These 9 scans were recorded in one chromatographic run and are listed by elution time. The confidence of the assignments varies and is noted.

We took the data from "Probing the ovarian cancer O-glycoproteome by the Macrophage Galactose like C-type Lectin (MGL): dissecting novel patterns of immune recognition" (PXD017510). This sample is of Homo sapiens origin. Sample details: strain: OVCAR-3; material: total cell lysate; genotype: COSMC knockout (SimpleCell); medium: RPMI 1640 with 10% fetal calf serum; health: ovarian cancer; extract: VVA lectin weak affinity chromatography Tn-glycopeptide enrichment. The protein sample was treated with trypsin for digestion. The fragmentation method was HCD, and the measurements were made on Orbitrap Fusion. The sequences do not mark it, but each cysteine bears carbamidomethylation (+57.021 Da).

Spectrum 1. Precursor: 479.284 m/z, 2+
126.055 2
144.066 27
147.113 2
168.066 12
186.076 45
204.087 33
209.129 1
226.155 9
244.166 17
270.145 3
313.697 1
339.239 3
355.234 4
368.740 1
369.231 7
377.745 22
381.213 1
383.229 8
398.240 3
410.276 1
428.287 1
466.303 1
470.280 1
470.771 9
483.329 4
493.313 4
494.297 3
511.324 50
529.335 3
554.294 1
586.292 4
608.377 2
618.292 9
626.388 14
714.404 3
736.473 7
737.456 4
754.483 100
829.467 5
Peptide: unassigned

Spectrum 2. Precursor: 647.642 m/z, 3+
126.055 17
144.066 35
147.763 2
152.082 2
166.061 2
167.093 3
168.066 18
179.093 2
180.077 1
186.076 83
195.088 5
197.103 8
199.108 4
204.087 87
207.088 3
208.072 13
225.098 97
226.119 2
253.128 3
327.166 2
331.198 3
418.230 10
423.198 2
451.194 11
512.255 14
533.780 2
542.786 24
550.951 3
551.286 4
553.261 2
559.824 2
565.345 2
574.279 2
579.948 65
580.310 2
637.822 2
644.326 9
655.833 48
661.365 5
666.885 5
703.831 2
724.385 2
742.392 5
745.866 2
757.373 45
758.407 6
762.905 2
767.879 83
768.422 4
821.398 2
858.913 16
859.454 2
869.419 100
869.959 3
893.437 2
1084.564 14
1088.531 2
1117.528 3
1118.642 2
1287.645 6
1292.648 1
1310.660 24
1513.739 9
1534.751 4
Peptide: unknown

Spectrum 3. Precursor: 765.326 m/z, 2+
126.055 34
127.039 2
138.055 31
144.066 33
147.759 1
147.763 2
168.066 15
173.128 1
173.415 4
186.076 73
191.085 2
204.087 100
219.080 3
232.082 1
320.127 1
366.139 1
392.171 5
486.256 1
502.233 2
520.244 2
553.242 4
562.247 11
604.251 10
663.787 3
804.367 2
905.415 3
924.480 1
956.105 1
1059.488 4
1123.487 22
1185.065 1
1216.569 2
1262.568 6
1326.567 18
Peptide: M[+15.9949]AT[+203.0794]T[+203.0794]VPDGCR (long shot, 30%); alternatively something unlisted (likely, 70%)
Fragment assignments:
126.055 34 ?
127.039 2 ?
138.055 31 ?
144.066 33 ?
147.759 1 ?
147.763 2 ?
168.066 15 ?
173.128 1 ?
173.415 4 ?
186.076 73 ?
191.085 2 a2
204.087 100 ?
219.080 3 b2
232.082 1 ?
320.127 1 ?
366.139 1 ?
392.171 5 y3
486.256 1 ?
502.233 2 ?
520.244 2 ?
553.242 4 ?
562.247 11 ?
604.251 10 y5
663.787 3 ?
804.367 2 ?
905.415 3 ?
924.480 1 ?
956.105 1 ?
1059.488 4 ?
1123.487 22 ?
1185.065 1 ?
1216.569 2 ?
1262.568 6 ?
1326.567 18 ?

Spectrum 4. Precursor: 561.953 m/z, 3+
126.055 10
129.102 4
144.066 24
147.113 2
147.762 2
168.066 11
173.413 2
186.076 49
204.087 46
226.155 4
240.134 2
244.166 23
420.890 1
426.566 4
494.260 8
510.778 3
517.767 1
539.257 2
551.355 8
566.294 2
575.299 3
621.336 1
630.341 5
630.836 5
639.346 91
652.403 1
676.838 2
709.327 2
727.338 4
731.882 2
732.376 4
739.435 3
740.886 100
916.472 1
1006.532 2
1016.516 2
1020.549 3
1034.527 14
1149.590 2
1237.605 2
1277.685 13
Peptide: not identified

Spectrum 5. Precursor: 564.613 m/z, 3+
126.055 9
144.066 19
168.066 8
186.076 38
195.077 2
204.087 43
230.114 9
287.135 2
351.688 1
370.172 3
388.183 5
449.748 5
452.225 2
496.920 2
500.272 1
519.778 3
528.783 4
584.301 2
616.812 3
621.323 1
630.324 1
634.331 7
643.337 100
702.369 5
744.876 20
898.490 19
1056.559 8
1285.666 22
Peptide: no confident match

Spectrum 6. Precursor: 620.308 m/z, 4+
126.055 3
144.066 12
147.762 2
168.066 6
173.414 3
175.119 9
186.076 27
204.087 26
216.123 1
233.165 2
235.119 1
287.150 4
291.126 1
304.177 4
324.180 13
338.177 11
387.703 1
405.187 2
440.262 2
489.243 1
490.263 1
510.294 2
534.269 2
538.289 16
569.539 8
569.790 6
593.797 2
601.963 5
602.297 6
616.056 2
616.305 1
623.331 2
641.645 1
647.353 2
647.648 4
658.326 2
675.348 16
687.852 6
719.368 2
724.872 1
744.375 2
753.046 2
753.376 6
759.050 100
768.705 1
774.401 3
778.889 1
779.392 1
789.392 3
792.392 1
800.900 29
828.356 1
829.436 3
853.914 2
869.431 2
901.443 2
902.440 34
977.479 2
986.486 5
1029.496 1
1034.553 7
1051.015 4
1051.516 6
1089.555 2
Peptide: FRPHHPEERPTT[+203.0794]AAGTSLDR (long shot, 30%); alternatively FRPHHPEERPT[+203.0794]TAAGTSLDR (long shot, 30%); alternatively FRPHHPEERPTTAAGT[+203.0794]SLDR (long shot, 25%); alternatively something unlisted (long shot, 15%)
The peaks do not settle the modification site.
Protein match: Glypican-4 (GPC4, O75487)
Location: 365-384
Fragment assignments (top candidate):
126.055 3 ?
144.066 12 ?
147.762 2 ?
168.066 6 ?
173.414 3 ?
175.119 9 y1
186.076 27 ?
204.087 26 ?
216.123 1 ?
233.165 2 ?
235.119 1 ?
287.150 4 b2-NH3
291.126 1 ?
304.177 4 b2
324.180 13 ?
338.177 11 b5++
387.703 1 ?
405.187 2 ?
440.262 2 ?
489.243 1 ?
490.263 1 y4
510.294 2 a4
534.269 2 ?
538.289 16 b4
569.539 8 ?
569.790 6 ?
593.797 2 b9++
601.963 5 y15+++
602.297 6 y15+++ 13C
616.056 2 p-NH3++++
616.305 1 p-NH3++++ 13C
623.331 2 ?
641.645 1 ?
647.353 2 a5
647.648 4 y16+++
658.326 2 b5-NH3
675.348 16 b5
687.852 6 ?
719.368 2 y7
724.872 1 y12++
744.375 2 ?
753.046 2 ?
753.376 6 ?
759.050 100 ?
768.705 1 b19+++
774.401 3 ?
778.889 1 ?
779.392 1 ?
789.392 3 y13++
792.392 1 ?
800.900 29 ?
828.356 1 ?
829.436 3 ?
853.914 2 y14++
869.431 2 ?
901.443 2 b7
902.440 34 y15++
977.479 2 ?
986.486 5 ?
1029.496 1 b17-H2O++
1034.553 7 ?
1051.015 4 ?
1051.516 6 ?
1089.555 2 ?

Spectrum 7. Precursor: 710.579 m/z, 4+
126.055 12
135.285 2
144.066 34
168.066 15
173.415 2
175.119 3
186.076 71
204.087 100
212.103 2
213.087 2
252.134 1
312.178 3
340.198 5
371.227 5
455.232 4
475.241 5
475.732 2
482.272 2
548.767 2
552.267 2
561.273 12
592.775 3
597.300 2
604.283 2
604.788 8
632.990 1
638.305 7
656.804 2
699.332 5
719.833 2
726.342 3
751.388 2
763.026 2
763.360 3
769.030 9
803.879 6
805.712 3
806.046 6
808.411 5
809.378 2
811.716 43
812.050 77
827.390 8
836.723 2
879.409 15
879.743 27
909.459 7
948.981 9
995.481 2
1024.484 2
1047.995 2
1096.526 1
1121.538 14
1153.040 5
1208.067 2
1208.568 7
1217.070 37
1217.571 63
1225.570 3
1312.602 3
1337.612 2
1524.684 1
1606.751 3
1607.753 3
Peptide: none found

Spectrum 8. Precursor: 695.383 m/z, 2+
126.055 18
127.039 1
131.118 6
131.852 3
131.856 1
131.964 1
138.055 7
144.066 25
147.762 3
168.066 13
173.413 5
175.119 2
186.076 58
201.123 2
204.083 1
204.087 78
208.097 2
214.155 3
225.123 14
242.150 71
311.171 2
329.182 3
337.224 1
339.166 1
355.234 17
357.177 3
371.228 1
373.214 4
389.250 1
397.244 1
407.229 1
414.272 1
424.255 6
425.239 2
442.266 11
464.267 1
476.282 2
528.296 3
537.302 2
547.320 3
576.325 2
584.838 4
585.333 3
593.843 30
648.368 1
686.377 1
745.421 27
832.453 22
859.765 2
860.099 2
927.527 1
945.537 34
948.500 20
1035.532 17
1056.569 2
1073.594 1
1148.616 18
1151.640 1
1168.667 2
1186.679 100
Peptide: unassigned

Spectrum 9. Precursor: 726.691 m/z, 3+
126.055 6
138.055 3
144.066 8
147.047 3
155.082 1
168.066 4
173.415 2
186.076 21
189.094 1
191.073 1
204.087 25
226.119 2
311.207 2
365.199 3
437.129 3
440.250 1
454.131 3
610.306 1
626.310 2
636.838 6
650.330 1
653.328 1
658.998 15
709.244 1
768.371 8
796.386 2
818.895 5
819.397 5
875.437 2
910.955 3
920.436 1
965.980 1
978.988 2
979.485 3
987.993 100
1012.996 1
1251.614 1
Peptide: GPALT[+203.0794]PIRDEEWGGHSPR (long shot, 25%); alternatively something unlisted (likely, 75%)
Fragment assignments:
126.055 6 ?
138.055 3 ?
144.066 8 ?
147.047 3 ?
155.082 1 b2
168.066 4 ?
173.415 2 ?
186.076 21 ?
189.094 1 ?
191.073 1 ?
204.087 25 ?
226.119 2 b3
311.207 2 ?
365.199 3 ?
437.129 3 ?
440.250 1 ?
454.131 3 ?
610.306 1 y6
626.310 2 ?
636.838 6 ?
650.330 1 ?
653.328 1 ?
658.998 15 ?
709.244 1 ?
768.371 8 y13++
796.386 2 y7
818.895 5 ?
819.397 5 ?
875.437 2 ?
910.955 3 ?
920.436 1 y14++
965.980 1 ?
978.988 2 ?
979.485 3 ?
987.993 100 ?
1012.996 1 ?
1251.614 1 ?